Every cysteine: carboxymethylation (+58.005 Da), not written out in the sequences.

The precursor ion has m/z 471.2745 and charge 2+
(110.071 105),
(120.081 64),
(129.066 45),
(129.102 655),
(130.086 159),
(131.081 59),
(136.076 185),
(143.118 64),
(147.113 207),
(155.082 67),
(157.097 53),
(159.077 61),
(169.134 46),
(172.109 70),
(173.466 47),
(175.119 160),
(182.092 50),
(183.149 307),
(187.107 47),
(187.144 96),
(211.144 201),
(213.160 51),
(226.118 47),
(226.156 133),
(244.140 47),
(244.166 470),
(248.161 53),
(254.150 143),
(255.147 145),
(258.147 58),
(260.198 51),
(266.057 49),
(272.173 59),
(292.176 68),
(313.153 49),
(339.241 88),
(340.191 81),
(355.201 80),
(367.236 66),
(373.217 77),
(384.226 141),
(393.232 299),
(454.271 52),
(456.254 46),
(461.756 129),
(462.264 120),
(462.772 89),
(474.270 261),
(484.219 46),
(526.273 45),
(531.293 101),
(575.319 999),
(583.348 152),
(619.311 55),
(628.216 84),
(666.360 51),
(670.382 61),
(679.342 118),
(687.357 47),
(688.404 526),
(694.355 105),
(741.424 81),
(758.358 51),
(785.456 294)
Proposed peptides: {"(fo)-KPLTTTPR": 0.65, "K(fo)PLTTTPR": 0.25}
Same sequence; the site is what is uncertain.
Protein's organism: Homo sapiens
Labelled peaks (top candidate): 129.102 a1, 157.097 b1, 175.119 y1, 183.149 internal-PL-CO, 211.144 internal-PL, 226.156 a2, 254.150 b2, 255.147 y2-NH3, 272.173 y2, 339.241 a3, 367.236 b3, 373.217 y3, 384.226 y7-H2O²⁺, 393.232 y7²⁺, 456.254 y4-H2O, 474.270 y4, 575.319 y5, 670.382 b6, 688.404 y6, 785.456 y7

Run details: The analysed material came from Homo sapiens. Experimental condition: material: immortalized podocytes, streptavidin pulldown; treatment: BioID bait Cdc42; genotype: wild type. Proteins were proteolysed with trypsin. Measured on Orbitrap Fusion.